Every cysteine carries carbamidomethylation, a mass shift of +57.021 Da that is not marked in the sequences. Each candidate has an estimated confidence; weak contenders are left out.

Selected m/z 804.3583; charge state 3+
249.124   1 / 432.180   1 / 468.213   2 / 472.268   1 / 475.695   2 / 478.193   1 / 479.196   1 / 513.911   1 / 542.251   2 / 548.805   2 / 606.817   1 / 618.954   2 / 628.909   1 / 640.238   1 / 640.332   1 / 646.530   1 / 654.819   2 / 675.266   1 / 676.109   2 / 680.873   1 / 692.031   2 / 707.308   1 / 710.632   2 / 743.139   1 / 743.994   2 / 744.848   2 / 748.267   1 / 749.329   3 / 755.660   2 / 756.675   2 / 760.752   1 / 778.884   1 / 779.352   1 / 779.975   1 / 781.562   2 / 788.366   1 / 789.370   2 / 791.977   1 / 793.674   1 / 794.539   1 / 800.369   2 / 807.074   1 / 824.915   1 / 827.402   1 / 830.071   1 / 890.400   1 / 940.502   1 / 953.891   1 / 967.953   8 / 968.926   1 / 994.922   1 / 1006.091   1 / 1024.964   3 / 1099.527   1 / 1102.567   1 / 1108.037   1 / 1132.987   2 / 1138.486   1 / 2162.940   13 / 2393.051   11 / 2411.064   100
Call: FTNDCQATFSHYGLEHQVEK
Posterior probability: 90%
Modified residues: only the fixed ones
Chemical formula: C105H151N29O35S
Calculated mass: 2410.0648 Da
Error: -4.9 ppm
Share of listed intensity explained: 59%
Protein match: Polypeptide-transport-associated domain protein FtsQ-type (Amuc_0662, B2UPW4)
Protein positions: 235-254
Matched peaks: 2411.064 parent, 2162.940 y18, 1024.964 y17^2, 654.819 y11-18^2, 1132.987 b19^2, 778.884 y13-18^2, 640.332 y5, 478.193 b4, 748.267 b6-18, 1102.567 y9, 249.124 b2

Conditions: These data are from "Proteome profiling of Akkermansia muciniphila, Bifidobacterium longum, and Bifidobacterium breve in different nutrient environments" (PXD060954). Organism: Akkermansia muciniphila ATCC BAA-835. Recorded for this sample: strain: ATCC BAA-835; treatment: monoculture; medium: BHI base medium; material: cell pellet; time: 24 h. The peptides come from proteins digested with trypsin. Spectra were acquired on timsTOF Pro.